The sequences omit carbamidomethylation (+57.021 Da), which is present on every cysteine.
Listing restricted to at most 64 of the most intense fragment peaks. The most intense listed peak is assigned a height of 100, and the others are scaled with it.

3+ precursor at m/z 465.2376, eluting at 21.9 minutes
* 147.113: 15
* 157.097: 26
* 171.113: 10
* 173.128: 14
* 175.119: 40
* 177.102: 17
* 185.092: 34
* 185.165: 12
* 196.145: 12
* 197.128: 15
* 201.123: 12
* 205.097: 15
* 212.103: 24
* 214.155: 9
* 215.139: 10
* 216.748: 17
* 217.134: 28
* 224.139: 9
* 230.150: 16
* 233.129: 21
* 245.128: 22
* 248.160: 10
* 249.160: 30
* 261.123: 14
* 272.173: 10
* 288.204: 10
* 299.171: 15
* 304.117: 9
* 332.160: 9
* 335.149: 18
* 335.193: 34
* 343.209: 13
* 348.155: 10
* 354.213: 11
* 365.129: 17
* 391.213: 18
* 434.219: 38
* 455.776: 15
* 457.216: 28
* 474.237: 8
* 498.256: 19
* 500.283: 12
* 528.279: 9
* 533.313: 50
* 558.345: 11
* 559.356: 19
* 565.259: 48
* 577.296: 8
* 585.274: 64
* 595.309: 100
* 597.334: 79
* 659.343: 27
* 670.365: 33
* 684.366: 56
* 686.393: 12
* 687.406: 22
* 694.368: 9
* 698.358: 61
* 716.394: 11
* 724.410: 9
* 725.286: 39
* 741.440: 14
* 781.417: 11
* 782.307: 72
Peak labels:
147.113 → y(1)+
249.160 → a(2)+
659.343 → y(6)+
Sequence: IYLETDPSGRDK
Chance of being right: 55%
Competing matches: other (45%)
Precursor neutral mass: 1392.691 Da
Apparently also in the isolation window: FGCMVCR, charge 2, m/z 465.19; its peaks: y(1)+ 175.119, b(2)+ 205.097, y(2)+ 335.149, b(3)+ 365.129, y(3)+ 434.219, y(4)+ 565.259, y(5)+ 725.286, y(6)+ 782.307

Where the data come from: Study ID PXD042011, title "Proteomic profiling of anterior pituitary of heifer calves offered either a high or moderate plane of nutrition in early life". Organism(s): Bos taurus. Digestion protease: trypsin. The measurements used Q Exactive HF as the mass spectrometer and HCD for fragmentation.